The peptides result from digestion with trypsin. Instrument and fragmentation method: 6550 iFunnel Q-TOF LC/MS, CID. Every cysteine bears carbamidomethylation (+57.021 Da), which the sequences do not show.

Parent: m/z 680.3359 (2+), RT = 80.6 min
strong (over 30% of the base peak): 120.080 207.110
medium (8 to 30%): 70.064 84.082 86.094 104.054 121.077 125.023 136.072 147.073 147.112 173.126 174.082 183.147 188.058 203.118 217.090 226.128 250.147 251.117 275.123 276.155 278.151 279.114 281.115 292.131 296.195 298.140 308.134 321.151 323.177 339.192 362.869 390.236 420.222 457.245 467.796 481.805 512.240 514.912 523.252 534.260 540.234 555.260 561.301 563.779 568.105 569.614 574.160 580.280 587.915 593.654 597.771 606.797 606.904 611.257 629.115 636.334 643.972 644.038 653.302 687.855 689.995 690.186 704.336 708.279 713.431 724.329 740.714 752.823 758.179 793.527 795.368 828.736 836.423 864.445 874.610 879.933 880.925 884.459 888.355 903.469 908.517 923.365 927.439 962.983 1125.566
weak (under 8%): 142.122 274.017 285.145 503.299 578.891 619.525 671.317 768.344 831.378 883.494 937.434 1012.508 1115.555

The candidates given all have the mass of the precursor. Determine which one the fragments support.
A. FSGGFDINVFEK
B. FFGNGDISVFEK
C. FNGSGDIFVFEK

The answer is A, FSGGFDINVFEK. The b and y ions that match come to 10 for A, 4 for B and 4 for C.

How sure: secure, 99%
Ions assigned:
  84.082 immonium K-NH3
  86.094 immonium L/I
  120.080 immonium F
  147.112 y1
  207.110 a2
  276.155 y2
  292.131 b3
  606.797 y11++
  611.257 b6
  636.334 y5
  671.317 precursor-H2O++
  724.329 b7
  864.445 y7
  937.434 b9
  1125.566 y10